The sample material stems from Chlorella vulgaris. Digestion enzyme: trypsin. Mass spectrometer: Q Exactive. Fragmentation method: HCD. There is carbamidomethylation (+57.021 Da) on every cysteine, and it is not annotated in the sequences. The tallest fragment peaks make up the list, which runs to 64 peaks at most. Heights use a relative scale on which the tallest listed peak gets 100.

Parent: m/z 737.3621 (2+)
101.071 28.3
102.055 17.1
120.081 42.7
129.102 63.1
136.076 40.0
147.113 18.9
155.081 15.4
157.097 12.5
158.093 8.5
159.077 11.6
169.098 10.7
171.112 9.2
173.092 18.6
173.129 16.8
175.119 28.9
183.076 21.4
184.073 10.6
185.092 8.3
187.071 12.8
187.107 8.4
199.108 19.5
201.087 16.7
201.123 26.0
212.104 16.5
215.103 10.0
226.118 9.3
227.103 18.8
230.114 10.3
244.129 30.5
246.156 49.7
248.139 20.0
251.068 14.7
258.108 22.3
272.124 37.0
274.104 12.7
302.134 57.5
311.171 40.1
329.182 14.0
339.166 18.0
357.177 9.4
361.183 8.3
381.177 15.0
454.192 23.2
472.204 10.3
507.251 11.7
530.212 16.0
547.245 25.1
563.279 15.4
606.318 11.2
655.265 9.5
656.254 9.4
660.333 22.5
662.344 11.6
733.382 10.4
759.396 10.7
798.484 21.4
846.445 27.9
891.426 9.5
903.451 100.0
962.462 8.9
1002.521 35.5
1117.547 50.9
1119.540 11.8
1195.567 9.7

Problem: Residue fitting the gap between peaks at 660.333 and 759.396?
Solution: A gap of 99.063 fits valine (V), residue mass 99.068.

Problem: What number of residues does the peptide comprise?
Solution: Residue count: 15.

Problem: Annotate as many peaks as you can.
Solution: a1 (102.055), internal GV-CO (129.102), internal GV (157.097), y1-NH3 (158.093), internal GE-CO (159.077), internal SV-H2O (169.098), internal LG (171.112), a2 (173.092), y1 (175.119), b2-H2O (183.076), internal GE (187.071), internal SV (187.107), b2 (201.087), internal VD (215.103), internal VGS-H2O (226.118), a3 (230.114), internal VGS (244.129), y2 (246.156), b3 (258.108), internal GVD (272.124), a4 (329.182), b4-H2O (339.166), b4 (357.177), y3 (361.183), b5-H2O (454.192), b5 (472.204), y5 (547.245), y6 (660.333), y7 (759.396), y9 (903.451), y10 (1002.521), y11 (1117.547)

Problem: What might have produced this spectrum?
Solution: EAGVDVGSVLGEDAR 0.99